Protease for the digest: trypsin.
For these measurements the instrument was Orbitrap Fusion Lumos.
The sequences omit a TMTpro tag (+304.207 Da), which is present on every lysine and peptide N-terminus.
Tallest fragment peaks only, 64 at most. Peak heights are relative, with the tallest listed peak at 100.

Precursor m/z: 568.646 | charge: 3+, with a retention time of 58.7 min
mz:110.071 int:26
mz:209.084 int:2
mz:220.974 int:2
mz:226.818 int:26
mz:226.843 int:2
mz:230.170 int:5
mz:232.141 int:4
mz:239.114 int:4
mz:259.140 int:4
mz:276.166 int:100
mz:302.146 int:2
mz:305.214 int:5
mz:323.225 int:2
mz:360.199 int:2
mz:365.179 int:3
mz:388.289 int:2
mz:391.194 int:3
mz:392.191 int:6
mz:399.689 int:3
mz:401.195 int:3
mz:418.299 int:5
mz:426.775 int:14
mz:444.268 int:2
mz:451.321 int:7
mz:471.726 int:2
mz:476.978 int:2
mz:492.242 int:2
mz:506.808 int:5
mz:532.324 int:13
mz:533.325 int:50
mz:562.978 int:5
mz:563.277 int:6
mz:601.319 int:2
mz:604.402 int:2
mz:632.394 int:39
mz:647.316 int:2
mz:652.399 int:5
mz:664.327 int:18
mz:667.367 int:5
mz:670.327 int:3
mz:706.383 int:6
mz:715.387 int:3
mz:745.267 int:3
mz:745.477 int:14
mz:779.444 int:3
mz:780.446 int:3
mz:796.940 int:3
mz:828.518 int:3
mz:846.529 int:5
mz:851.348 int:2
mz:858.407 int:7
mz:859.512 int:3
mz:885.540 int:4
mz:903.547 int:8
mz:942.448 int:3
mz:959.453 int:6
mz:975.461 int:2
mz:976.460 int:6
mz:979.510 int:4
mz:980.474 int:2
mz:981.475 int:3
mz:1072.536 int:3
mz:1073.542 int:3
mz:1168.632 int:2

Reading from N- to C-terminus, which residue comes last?
Arginine (R).

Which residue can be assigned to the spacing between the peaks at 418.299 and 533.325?
Observed difference: 115.026. Matching residue: aspartate (D). Residue mass: 115.027.

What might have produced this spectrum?
LDVLTGHTATN[Deamidated]TR [almost certain]

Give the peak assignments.
110.071  imm H
239.114  internal HT
259.140  y2-NH3
276.166  y2
305.214  cleaved tag
391.194  y3
392.191  y7-H2O^2+
401.195  y7^2+
418.299  b1
492.242  y4
533.325  b2
563.277  y5
604.402  a3
632.394  b3
664.327  y6
745.477  b4
828.518  b5-H2O
846.529  b5
858.407  y8
885.540  b6-H2O
903.547  b6
959.453  y9
1072.536  y10
1073.542  y10 iso1

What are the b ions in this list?
b1, b2, b3, b4, b5 and b6.

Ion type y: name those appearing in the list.
y2, y3, y4, y5, y6, y7, y8, y9 and y10.

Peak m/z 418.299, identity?
You are looking at b1 at m/z 418.299, which corresponds to the first residue (L), charge 1+.